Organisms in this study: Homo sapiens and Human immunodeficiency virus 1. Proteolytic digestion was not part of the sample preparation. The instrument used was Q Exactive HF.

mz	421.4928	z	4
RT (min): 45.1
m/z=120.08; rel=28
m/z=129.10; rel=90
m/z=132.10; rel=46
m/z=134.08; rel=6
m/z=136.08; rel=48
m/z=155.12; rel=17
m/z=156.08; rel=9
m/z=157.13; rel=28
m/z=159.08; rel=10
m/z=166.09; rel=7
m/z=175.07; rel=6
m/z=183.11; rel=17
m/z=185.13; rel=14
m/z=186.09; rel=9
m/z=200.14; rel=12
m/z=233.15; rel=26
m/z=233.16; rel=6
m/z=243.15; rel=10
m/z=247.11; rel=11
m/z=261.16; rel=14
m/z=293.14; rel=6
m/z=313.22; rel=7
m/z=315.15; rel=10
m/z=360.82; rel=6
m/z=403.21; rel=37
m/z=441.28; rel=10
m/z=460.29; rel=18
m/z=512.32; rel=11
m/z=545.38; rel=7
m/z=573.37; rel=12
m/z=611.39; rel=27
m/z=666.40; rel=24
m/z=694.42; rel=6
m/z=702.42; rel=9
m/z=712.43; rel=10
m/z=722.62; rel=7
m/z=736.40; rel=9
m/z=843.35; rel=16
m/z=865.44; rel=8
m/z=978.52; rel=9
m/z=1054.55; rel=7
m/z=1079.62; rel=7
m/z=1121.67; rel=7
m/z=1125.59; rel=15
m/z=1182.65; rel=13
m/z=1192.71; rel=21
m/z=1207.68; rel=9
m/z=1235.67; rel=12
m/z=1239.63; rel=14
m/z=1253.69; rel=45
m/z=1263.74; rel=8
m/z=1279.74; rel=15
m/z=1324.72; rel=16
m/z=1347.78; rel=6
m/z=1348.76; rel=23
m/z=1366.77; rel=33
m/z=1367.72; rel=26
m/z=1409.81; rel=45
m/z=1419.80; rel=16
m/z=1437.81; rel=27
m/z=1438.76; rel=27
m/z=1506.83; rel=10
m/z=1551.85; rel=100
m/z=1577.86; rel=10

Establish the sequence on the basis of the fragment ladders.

Converting the precursor at m/z 421.4928 (4+) to neutral mass gives 1681.942 Da.

b ladder (N-terminus first), start = proton (1.007):
b2 185.13: +184.12 = possibly A + L/I
b3 313.22: +128.09 = K
b4 460.29: +147.07 = F
b5 573.37: +113.08 = L/I
b6 702.42: +129.05 = E
b(n) 1121.67: +419.25 = unidentified residues
b(n) 1192.71: +71.04 = A
b(n) 1279.74: +87.03 = S
b(n) 1366.77: +87.03 = S
b(n) 1437.81: +71.04 = A
b(n) 1551.85: +114.04 = N
From the last b ion up to MH+ less water: 113.09 = L/I

These steps get as far as <184.12>KFLE<419.25>ASSANL, leaving the gaps open. Any L could be I.

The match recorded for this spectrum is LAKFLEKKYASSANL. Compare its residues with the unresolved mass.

LA weighs 184.121, for the gap of 184.12.
KKY weighs 419.253, for the gap of 419.25.
Total: 1681.940 Da calculated, 1681.942 Da from the precursor.

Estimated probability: 0.99
Ion assignments: 120.08 immonium F | 132.10 y(1) | 136.08 immonium Y | 157.13 a(2) | 185.13 b(2) | 313.22 b(3) | 460.29 b(4) | 545.38 a(5) | 573.37 b(5) | 702.42 b(6) | 1121.67 b(9) | 1192.71 b(10) | 1279.74 b(11) | 1348.76 b(12)-H2O | 1366.77 b(12) | 1409.81 a(13) | 1419.80 b(13)-H2O | 1437.81 b(13) | 1551.85 b(14)